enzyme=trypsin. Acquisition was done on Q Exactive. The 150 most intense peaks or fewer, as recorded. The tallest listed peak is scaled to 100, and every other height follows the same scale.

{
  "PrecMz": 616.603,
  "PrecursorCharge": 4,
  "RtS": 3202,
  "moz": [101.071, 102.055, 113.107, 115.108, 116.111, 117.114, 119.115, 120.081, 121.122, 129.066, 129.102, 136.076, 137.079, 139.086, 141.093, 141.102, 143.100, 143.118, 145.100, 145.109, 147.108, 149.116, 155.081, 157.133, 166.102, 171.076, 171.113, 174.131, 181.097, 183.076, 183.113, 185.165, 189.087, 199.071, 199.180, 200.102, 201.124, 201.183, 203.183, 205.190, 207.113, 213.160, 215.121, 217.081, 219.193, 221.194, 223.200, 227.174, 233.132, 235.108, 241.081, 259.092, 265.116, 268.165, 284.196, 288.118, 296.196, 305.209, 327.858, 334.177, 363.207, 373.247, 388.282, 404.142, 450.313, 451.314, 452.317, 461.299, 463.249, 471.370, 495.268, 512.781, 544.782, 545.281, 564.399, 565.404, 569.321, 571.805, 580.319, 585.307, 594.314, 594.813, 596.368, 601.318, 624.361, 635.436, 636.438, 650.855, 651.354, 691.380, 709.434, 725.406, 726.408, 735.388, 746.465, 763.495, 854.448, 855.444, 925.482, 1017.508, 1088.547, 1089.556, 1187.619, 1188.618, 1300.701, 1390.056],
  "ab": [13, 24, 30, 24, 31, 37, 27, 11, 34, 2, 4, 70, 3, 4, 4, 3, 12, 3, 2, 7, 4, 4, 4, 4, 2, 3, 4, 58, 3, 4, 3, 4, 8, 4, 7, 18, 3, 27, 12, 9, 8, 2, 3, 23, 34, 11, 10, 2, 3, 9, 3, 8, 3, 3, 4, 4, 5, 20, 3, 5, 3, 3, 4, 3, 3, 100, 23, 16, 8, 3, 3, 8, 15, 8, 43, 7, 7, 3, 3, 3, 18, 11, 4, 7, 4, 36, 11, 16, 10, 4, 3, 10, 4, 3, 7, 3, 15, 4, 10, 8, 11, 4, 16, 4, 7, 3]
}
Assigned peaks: immonium Q = 101.07; immonium E = 102.06; reporter ion = 113.11; reporter ion = 115.11; reporter ion = 116.11; reporter ion = 117.11; reporter ion = 119.12; reporter ion = 121.12; immonium Y = 136.08; immonium Y iso1 = 137.08; internal AV-CO = 143.12; internal AV = 171.11; internal IS-H2O = 183.11; internal VL-CO = 185.17; internal SE-CO = 189.09; internal SE-H2O = 199.07; internal LI-CO = 199.18; internal AQ = 200.10; internal IS = 201.12; internal YA-CO = 207.11; internal VL = 213.16; internal SE = 217.08; internal LI = 227.17; internal YA = 235.11; internal EE-H2O = 241.08; internal EE = 259.09; internal AVL = 284.20; internal SEA = 288.12; intact tag = 305.21; internal YAV = 334.18; b3^2 = 363.21; y1 = 451.31; y1 iso1 = 452.32; b6^2 = 544.78; b6^2 iso1 = 545.28; y2 = 564.40; y2 iso1 = 565.40; b7-H2O^2 = 585.31; b7^2 = 594.31; b7^2 iso1 = 594.81; b2 = 596.37; y3 = 635.44; y3 iso1 = 636.44; b8^2 = 650.86; b8^2 iso1 = 651.35; b3 = 725.41; b3 iso1 = 726.41; y4-NH3 = 746.47; y4 = 763.50; b4 = 854.45; b5 = 1017.51; b6 = 1088.55; b6 iso1 = 1089.56; b7 = 1187.62; b7 iso1 = 1188.62; b8 = 1300.70
Proposed peptides:
1. YK[iTRAQ8plex]EEYAVLISEAQAIK[iTRAQ8plex]	99%
Modified residues: an iTRAQ 8-plex tag on K2 and an iTRAQ 8-plex tag on K16; Formula: C99[13C]14H183N25[15N]2O33; Share of listed intensity explained: 70%; Measured neutral mass: 2462.383 Da; Order not shown by the fragments: Y1-K2, I9-A12